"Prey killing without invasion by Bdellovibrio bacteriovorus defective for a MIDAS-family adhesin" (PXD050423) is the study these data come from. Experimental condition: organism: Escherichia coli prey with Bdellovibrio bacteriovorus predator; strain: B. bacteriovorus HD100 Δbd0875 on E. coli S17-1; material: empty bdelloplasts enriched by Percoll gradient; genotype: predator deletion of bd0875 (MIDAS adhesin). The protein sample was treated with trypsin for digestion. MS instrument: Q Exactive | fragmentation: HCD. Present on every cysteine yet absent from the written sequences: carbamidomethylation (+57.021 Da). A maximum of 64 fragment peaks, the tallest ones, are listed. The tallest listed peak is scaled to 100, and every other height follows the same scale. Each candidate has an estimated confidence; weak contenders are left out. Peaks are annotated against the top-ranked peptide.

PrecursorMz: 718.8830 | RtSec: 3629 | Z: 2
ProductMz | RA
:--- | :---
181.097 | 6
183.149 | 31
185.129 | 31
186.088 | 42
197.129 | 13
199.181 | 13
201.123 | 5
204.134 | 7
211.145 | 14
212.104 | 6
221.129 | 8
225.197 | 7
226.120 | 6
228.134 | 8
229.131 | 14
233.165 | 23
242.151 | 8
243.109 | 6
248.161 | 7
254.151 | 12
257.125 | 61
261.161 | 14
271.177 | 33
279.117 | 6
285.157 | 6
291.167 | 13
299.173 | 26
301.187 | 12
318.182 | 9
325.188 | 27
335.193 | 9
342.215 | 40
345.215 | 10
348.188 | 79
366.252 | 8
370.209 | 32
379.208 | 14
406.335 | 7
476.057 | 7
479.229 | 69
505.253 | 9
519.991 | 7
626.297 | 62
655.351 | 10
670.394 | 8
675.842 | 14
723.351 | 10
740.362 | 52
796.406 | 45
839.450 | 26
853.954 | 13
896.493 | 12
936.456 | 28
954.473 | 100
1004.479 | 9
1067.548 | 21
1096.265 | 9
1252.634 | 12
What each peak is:
204.134: y2+
291.167: y3+
348.188: y4+
479.229: y5+
626.297: y6+
796.406: y8+
954.473: y10+
1067.548: y11+
1252.634: y14+
185.129: b2+
242.151: b3+
299.173: b4+
370.209: b5+
936.456: y10-H2O+
271.177: a4+
342.215: a5+
186.088: internal GGA
228.134: internal IGG
233.165: internal LF-CO
261.161: internal LF
279.117: internal FM
318.182: internal GLF
Interpretation: AIGGAIGTGLFMGSGK (99%)
Molecular formula: C63H105N17O19S; Error: +1.5 ppm; Bonds covered: 11 of 15; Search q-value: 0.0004; Observed mass: 1435.751 Da; Cleavage: one end was not made by the enzyme